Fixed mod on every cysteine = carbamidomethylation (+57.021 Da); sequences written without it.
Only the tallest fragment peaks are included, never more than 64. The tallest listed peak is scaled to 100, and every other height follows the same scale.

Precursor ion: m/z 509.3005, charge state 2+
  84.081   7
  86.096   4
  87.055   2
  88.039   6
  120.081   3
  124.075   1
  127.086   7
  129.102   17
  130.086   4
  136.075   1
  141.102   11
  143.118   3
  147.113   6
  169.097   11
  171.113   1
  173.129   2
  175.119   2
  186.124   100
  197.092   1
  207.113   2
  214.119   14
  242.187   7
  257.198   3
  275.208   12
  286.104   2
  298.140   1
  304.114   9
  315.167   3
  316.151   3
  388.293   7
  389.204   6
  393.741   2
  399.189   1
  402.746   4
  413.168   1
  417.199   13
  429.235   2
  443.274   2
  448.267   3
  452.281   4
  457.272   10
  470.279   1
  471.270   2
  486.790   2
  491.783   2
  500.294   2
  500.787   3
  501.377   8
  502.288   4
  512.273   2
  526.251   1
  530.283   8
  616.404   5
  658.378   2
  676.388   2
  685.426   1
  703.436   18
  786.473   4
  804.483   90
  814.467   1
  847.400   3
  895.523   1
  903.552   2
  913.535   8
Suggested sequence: NVTSDILKK (confidence 99%)
PTMs: none
Molecular formula: C44H80N12O15
Calculated mass: 1016.5866 Da
Precursor error: -0.2 ppm
Bond coverage: 8 of 8
Source protein: Small ribosomal subunit protein cS22 (KIW84_055717, A0A9D4WWD3)
Residues: 172-180
Taxon: Pisum sativum
Ion assignments:
84.081,imm(K-NH3)
86.096,imm(L/I)
87.055,a1
88.039,imm(D)
129.102,y1-H2O
130.086,y1-NH3
147.113,y1
186.124,a2
197.092,b2-NH3
214.119,b2
242.187,internal-LK
257.198,y2-H2O
275.208,y2
286.104,internal-TSD-H2O
298.140,b3-NH3
304.114,internal-TSD
315.167,b3
316.151,internal-SDI
388.293,y3
393.741,y7-H2O²⁺
402.746,y7²⁺
417.199,internal-TSDI
429.235,internal-SDIL
443.274,y8-H2O²⁺
452.281,y8²⁺
500.294,precursor-H2O²⁺
500.787,precursor-NH3²⁺
501.377,y4
616.404,y5
685.426,y6-H2O
703.436,y6
786.473,y7-H2O
804.483,y7
903.552,y8

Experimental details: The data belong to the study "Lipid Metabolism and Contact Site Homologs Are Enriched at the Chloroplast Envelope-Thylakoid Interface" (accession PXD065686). This one is from Lathyrus oleraceus. The sample: material: chloroplast membrane fraction; extract: sucrose gradient membrane fraction, in-gel tryptic digest. The digesting enzyme was trypsin. Source instrument: Orbitrap Eclipse.